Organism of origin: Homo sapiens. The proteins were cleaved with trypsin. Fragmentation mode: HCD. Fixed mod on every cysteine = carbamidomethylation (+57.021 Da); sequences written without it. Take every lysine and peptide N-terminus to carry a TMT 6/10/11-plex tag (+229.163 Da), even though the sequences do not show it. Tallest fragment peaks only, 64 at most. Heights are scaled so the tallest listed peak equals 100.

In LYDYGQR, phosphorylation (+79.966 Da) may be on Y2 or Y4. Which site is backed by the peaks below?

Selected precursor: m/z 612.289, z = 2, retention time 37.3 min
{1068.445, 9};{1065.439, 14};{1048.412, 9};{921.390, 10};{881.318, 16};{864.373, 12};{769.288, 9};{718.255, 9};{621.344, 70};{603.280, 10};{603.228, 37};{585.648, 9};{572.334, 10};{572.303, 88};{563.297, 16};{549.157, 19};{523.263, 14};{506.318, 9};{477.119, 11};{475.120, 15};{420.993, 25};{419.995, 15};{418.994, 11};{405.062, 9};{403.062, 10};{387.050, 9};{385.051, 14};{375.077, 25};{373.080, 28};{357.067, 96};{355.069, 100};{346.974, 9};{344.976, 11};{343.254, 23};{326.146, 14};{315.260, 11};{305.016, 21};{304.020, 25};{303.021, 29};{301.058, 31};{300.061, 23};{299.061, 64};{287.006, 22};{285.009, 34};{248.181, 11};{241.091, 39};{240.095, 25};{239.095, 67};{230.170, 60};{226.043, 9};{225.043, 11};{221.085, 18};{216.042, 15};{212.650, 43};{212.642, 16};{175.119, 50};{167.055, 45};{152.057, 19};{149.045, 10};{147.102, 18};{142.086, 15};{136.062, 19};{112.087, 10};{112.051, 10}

Modification site Y4, peptide LYDY[+79.9663]GQR. Y4, not Y2, is consistent with y4 at 603.228, b3 at 621.344 and y5 at 718.255.

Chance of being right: 99%
Explained peaks: 112.087 -> imm(R-NH3), 175.119 -> y1, 216.042 -> imm(Y(ph)), 230.170 -> intact tag, 315.260 -> a1, 343.254 -> b1, 506.318 -> b2, 563.297 -> p-H3PO4²⁺, 603.228 -> y4, 603.280 -> p-H2O²⁺, 621.344 -> b3, 718.255 -> y5, 864.373 -> b4, 881.318 -> y6, 921.390 -> b5